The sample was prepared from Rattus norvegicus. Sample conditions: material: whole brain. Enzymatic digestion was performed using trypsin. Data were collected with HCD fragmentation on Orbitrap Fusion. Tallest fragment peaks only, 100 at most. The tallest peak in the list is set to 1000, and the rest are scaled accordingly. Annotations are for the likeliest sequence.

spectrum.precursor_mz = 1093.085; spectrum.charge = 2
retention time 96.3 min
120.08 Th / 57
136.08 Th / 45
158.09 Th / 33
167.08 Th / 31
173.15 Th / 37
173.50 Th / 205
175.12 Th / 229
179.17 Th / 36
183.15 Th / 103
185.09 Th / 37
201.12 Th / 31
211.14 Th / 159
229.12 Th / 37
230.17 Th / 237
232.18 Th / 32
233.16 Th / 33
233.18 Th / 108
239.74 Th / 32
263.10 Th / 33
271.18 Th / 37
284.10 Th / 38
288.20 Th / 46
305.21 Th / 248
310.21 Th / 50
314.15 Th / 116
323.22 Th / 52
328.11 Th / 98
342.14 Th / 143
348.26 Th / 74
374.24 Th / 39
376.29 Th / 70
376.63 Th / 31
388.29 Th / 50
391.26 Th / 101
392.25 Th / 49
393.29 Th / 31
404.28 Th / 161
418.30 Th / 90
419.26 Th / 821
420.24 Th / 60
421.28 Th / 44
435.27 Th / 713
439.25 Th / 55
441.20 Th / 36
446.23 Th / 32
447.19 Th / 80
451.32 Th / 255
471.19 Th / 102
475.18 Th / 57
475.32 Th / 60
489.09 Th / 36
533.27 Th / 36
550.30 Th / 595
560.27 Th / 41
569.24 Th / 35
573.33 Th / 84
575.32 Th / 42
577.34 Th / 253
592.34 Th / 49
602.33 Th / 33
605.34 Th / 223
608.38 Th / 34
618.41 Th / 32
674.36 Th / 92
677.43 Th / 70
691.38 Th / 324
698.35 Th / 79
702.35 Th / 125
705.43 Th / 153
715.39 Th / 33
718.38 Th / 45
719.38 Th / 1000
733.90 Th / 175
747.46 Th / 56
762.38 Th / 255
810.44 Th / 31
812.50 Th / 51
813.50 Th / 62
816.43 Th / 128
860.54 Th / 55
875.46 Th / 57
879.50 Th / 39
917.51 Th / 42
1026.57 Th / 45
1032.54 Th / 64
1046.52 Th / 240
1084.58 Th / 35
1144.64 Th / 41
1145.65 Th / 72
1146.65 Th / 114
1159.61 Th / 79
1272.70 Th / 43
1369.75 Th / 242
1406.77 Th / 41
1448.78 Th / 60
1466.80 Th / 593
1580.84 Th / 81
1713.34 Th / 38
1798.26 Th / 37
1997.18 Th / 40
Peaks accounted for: 120.08 is imm(F), 158.09 is y1-17, 175.12 is y1, 183.15 is PL-28 internal, 211.14 is PL internal, 263.10 is DF internal, 271.18 is y2-17, 288.20 is y2, 305.21 is whole tag, 328.11 is PDD internal, 391.26 is a1, 419.26 is b1, 421.28 is PPLL internal, 435.27 is y3, 441.20 is LPDD internal, 475.18 is PDDF internal, 533.27 is y4-17, 550.30 is y4, 577.34 is a2, 592.34 is PPLLGN internal, 605.34 is b2, 608.38 is PLLGNL internal, 691.38 is a3, 702.35 is b3-17, 719.38 is b3, 733.90 is y13^2+, 762.38 is y6, 816.43 is b4, 875.46 is y7, 1026.57 is b6, 1046.52 is y9, 1084.58 is precursor-17^2+, 1159.61 is y10, 1272.70 is y11, 1369.75 is y12, 1406.77 is b10-17, 1448.78 is y13-18, 1466.80 is y13, 1580.84 is y14
Proposed peptide: [TMTpro]-NWNPPLLGNLPDDFLR
Posterior probability: 99%
Modified residues: a TMTpro tag on the N-terminus; Formula: C95[13C]7H154N24[15N]2O27; Monoisotopic mass: 2184.1652 Da; Explained intensity: 65%; Bond coverage: 13 of 15; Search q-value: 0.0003; Order not shown by the fragments: G8-N9, P11-D12